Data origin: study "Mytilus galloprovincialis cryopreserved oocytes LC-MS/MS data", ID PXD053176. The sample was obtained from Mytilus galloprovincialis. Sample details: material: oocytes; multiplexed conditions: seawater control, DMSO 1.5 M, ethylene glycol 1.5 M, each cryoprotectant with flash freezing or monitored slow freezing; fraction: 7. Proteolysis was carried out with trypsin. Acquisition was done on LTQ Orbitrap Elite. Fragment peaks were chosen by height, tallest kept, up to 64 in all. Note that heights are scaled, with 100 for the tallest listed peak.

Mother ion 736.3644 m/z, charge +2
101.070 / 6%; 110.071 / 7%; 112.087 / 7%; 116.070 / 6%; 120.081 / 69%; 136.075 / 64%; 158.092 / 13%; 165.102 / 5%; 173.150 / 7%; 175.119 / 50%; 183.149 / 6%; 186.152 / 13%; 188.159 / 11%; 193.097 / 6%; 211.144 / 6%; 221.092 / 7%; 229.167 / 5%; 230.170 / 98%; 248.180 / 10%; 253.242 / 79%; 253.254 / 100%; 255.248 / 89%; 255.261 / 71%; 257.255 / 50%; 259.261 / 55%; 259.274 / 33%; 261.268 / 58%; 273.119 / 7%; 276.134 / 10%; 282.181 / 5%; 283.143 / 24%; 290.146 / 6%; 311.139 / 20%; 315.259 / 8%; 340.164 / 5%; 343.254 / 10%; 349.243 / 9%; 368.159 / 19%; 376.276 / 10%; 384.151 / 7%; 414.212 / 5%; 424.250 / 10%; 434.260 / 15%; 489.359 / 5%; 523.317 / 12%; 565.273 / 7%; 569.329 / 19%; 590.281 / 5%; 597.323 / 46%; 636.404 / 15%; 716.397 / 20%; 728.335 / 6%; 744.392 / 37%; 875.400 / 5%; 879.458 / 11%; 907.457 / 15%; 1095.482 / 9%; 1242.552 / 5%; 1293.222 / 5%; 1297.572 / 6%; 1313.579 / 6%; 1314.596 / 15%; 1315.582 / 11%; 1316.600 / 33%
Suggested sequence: [+229.1629]-FGYFYFQDR (almost certain)
Modifications: a TMT 6/10/11-plex tag on the N-terminus
Precursor error: +0.5 ppm
Intensity explained: 40%
Species: Mytilus galloprovincialis
Peak assignments:
101.070 / 6% (imm. Q); 110.071 / 7% (?); 112.087 / 7% (imm. R-NH3); 116.070 / 6% (?); 120.081 / 69% (imm. F); 136.075 / 64% (imm. Y); 158.092 / 13% (y1-NH3); 165.102 / 5% (?); 173.150 / 7% (?); 175.119 / 50% (y1); 183.149 / 6% (?); 186.152 / 13% (?); 188.159 / 11% (?); 193.097 / 6% (?); 211.144 / 6% (?); 221.092 / 7% (?); 229.167 / 5% (?); 230.170 / 98% (cleaved tag); 248.180 / 10% (?); 253.242 / 79% (?); 253.254 / 100% (?); 255.248 / 89% (?); 255.261 / 71% (?); 257.255 / 50% (?); 259.261 / 55% (?); 259.274 / 33% (?); 261.268 / 58% (?); 273.119 / 7% (y2-NH3); 276.134 / 10% (?); 282.181 / 5% (?); 283.143 / 24% (y4^2+); 290.146 / 6% (y2); 311.139 / 20% (?); 315.259 / 8% (?); 340.164 / 5% (?); 343.254 / 10% (?); 349.243 / 9% (a1); 368.159 / 19% (internal GYF); 376.276 / 10% (?); 384.151 / 7% (?); 414.212 / 5% (?); 424.250 / 10% (?); 434.260 / 15% (b2); 489.359 / 5% (?); 523.317 / 12% (?); 565.273 / 7% (y4); 569.329 / 19% (a3); 590.281 / 5% (?); 597.323 / 46% (b3); 636.404 / 15% (?); 716.397 / 20% (a4); 728.335 / 6% (y5); 744.392 / 37% (b4); 875.400 / 5% (y6); 879.458 / 11% (a5); 907.457 / 15% (b5); 1095.482 / 9% (y8); 1242.552 / 5% (?); 1293.222 / 5% (?); 1297.572 / 6% (?); 1313.579 / 6% (?); 1314.596 / 15% (?); 1315.582 / 11% (?); 1316.600 / 33% (?)